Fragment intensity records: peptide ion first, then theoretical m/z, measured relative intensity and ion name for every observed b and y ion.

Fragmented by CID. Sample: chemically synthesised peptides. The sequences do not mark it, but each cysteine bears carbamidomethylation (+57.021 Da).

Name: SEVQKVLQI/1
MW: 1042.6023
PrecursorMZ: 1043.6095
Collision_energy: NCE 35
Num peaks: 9
316.150 4 b3
444.209 13 b4
572.304 19 b5
600.408 12 y5
671.372 100 b6
728.466 6 y6
784.456 87 b7
827.535 11 y7
912.515 89 b8

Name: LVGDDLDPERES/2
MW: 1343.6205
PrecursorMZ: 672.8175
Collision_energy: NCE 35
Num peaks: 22
213.160 6 b2
270.181 2 b3
385.208 5 b4
391.194 6 y3
480.717 1 y8++
500.235 9 b5
520.236 3 y4
538.231 2 y9++
555.775 5 b10++
566.741 5 y10++
613.319 10 b6
616.276 21 y11++
617.289 100 y5
620.296 35 b11++
728.346 40 b7
732.316 32 y6
845.400 15 y7
954.441 4 b9
960.427 12 y8
1075.454 4 y9
1110.543 8 b10
1132.475 57 y10

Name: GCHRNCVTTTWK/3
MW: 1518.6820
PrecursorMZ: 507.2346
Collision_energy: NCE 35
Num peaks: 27
147.113 3 y1
217.624 1 y3++
218.059 5 b2
256.113 2 b4++
313.135 5 b5++
318.671 2 y5++
333.192 4 y2
355.118 3 b3
368.205 2 y6++
393.150 15 b6++
434.240 10 y3
442.684 27 b7++
448.221 3 y7++
493.208 9 b8++
535.287 9 y4
543.732 4 b9++
583.293 23 y9++
594.256 10 b10++
625.262 3 b5
636.335 34 y5
651.822 100 y10++
687.296 9 b11++
735.404 6 y6
785.293 2 b6
884.361 4 b7
895.434 2 y7
1009.477 1 y8

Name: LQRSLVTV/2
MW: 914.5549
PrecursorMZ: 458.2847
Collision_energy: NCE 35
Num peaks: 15
219.134 54 y2
242.150 4 b2
318.202 5 y3
349.221 5 b6++
398.251 5 b3
399.745 60 b7++
401.743 2 y7++
431.286 1 y4
485.283 1 b4
518.318 2 y5
598.367 16 b5
674.420 9 y6
697.436 100 b6
798.483 16 b7
802.478 1 y7

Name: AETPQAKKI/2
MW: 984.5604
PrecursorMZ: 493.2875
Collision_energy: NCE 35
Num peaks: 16
201.087 21 b2
260.197 10 y2
302.135 15 b3
342.724 13 y6++
388.292 3 y3
393.248 100 y7++
427.740 13 b8++
457.769 3 y8++
459.329 6 y4
527.246 2 b5
587.388 2 y5
598.283 5 b6
684.440 49 y6
726.378 6 b7
785.488 17 y7
854.473 6 b8

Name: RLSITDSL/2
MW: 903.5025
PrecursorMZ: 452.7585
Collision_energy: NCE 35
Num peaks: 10
132.102 6 y1
219.134 12 y2
270.192 6 b2
334.161 6 y3
387.211 38 b7++
435.209 100 y4
470.309 28 b4
571.356 19 b5
686.383 25 b6
773.415 41 b7

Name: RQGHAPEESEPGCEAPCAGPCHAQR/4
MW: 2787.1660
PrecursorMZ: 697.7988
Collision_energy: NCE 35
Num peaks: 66
303.178 1 y2
374.215 2 y3
384.682 1 y6++
388.694 3 b7++
413.193 2 y7++
425.862 1 b12+++
448.711 2 y8++
453.215 6 b8++
479.247 10 b4
496.731 7 b9++
505.208 2 y13+++
511.274 3 y4
522.220 5 b14+++
524.215 2 y14+++
528.727 1 y9++
545.899 2 b15+++
550.284 24 b5
556.566 36 y15+++
561.252 56 b10++
577.253 25 y10++
578.250 7 b16+++
599.580 2 y16+++
609.779 6 b11++
612.772 8 y11++
628.591 2 y17+++
631.593 3 b17+++
638.289 4 b12++
647.337 3 b6
655.272 2 b18+++
671.304 6 y5
671.605 4 y18+++
674.279 4 b19+++
677.293 6 y12++
718.305 6 b13++
746.970 24 y20+++
757.308 5 y13++
759.974 3 b21+++
768.357 5 y6
770.649 7 y21+++
776.380 3 b7
782.826 7 b14++
785.819 8 y14++
805.660 2 b22+++
816.336 3 y22+++
818.344 18 b15++
825.378 7 y7
829.339 3 b23+++
834.345 100 y15++
835.343 44 y23+++
866.871 1 b16++
872.025 1 b24+++
896.416 2 y8
898.867 4 y16++
905.422 3 b8
942.383 5 y17++
946.886 2 b17++
992.454 2 b9
1006.904 3 y18++
1010.915 2 b19++
1056.446 1 y9
1071.425 1 y19++
1119.952 6 y20++
1121.497 18 b10
1153.499 8 y10
1155.470 2 y21++
1224.536 2 y11

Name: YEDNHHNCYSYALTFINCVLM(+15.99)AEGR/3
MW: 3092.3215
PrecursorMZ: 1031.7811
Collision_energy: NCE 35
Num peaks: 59
346.673 1 y6++
361.183 8 y3
396.208 2 y7++
432.220 18 y4
455.676 3 b7++
476.223 3 y8++
522.183 1 b4
533.244 2 y9++
535.691 2 b8++
579.255 21 y5
589.786 3 y10++
617.223 4 b9++
659.242 3 b5
660.739 5 b10++
663.321 4 y11++
692.340 28 y6
713.844 4 y12++
742.270 18 b11++
770.387 5 y13++
777.789 42 b12++
791.408 17 y7
796.301 7 b6
805.905 6 y14++
834.331 47 b13++
884.855 60 b14++
887.437 7 y15++
910.344 5 b7
930.953 5 y16++
951.439 35 y8
958.389 68 b15++
1012.484 5 y17++
1014.931 100 b16++
1065.482 77 y9
1070.375 3 b8
1071.952 22 b17++
1092.500 3 y18++
1149.521 2 y19++
1151.968 26 b18++
1178.566 39 y10
1201.502 44 b19++
1218.051 9 y20++
1233.438 4 b9
1258.044 63 b20++
1286.580 3 y21++
1320.470 6 b10
1325.634 28 y11
1331.562 49 b21++
1343.602 4 y22++
1401.115 4 y23++
1426.682 21 y12
1431.601 73 b23++
1460.112 15 b24++
1465.636 3 y24++
1483.533 3 b11
1539.766 8 y13
1554.570 7 b12
1610.803 3 y14
1667.654 5 b13
1768.702 2 b14

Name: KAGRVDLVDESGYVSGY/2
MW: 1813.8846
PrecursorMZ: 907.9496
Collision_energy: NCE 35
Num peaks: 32
326.135 2 y3
413.262 2 b4
425.203 6 y4
477.772 1 b9++
512.330 4 b5
542.293 2 b10++
588.266 2 y5
614.320 6 b12++
627.357 26 b6
645.288 4 y6
695.852 32 b13++
732.320 16 y7
740.441 13 b7
745.386 100 b14++
779.873 9 y14++
788.902 36 b15++
808.384 21 y15++
817.413 51 b16++
839.510 36 b8
843.902 6 y16++
861.362 20 y8
954.537 51 b9
976.389 7 y9
1075.458 3 y10
1083.579 24 b10
1170.611 7 b11
1188.542 6 y11
1227.633 7 b12
1390.696 11 b13
1489.765 3 b14
1615.760 2 y15
1686.797 3 y16

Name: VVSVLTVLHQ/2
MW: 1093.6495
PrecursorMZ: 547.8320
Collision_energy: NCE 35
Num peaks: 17
199.144 27 b2
284.135 32 y2
286.176 9 b3
385.245 11 b4
397.219 51 y3
448.764 5 y8++
474.797 18 b9++
496.288 41 y4
498.329 33 b5
597.336 65 y5
599.376 16 b6
698.445 15 b7
710.420 56 y6
809.488 11 y7
811.529 15 b8
896.520 100 y8
948.588 42 b9

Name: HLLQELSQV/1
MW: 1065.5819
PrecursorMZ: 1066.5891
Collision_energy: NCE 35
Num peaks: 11
364.234 3 b3
446.261 2 y4
492.293 10 b4
575.304 3 y5
621.336 29 b5
703.362 5 y6
734.420 60 b6
816.446 9 y7
821.452 35 b7
929.530 2 y8
949.510 100 b8

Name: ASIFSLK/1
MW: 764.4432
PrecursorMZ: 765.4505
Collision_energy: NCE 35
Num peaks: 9
260.197 20 y2
272.160 10 b3
347.229 64 y3
419.229 19 b4
494.297 100 y4
506.261 23 b5
607.381 45 y5
619.345 25 b6
694.413 11 y6

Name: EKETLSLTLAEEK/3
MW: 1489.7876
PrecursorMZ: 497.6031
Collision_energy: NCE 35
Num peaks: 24
258.145 6 b2
276.155 9 y2
295.163 11 y5++
345.687 29 y6++
387.187 9 b3
401.221 17 b7++
402.229 20 y7++
405.198 23 y3
445.745 14 y8++
451.745 23 b8++
476.235 100 y4
488.235 6 b4
508.287 9 b9++
543.806 11 b10++
589.319 46 y5
601.319 6 b5
608.327 6 b11++
672.848 6 b12++
688.351 6 b6
690.367 60 y6
801.435 9 b7
803.451 9 y7
890.483 6 y8
902.483 6 b8